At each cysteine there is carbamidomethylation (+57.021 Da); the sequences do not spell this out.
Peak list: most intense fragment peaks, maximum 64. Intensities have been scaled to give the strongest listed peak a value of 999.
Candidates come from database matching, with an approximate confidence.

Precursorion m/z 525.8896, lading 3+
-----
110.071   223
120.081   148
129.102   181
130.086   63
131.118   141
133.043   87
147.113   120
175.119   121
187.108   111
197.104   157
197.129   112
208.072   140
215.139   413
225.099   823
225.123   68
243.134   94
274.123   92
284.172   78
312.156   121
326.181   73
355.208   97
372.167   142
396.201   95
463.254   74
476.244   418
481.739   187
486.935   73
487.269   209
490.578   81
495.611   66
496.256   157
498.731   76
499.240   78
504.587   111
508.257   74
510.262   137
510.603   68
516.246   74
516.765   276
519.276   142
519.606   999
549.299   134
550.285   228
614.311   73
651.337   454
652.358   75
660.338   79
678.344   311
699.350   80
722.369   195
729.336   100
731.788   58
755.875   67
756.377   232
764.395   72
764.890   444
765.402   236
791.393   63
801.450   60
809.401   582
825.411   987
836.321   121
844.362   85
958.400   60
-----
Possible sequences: {"LCETNNDDCVAHK": 0.90}
PTMs: only the fixed ones
Calculated monoisotopic mass: 1574.6453 Da
Bonds covered: 9 of 12
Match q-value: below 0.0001
Protein's organism: Mus musculus
Neutral mass: 1574.647 Da
Residues whose order the peaks leave open: E3-N5, C9-V10
Fragment assignments:
- 110.071: imm(H)
- 129.102: y1-H2O
- 130.086: y1-NH3
- 133.043: imm(C(cam))
- 147.113: y1
- 274.123: b2
- 284.172: y2
- 355.208: y3
- 614.311: y5
- 729.336: y6
- 731.788: y12++
- 844.362: y7
- 958.400: y8

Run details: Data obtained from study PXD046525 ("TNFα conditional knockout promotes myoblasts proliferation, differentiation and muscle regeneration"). The sample comes from Mus musculus. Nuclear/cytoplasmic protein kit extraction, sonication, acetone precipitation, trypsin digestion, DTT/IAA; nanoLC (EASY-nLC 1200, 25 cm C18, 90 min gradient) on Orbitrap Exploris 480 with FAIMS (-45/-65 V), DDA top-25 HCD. Experimental condition: material: primary myoblasts; genotype: floxed control (Tnf flox); time: 2 days differentiation; extract: nuclear protein fraction. Protease: trypsin. Setup: Orbitrap Exploris 480, HCD.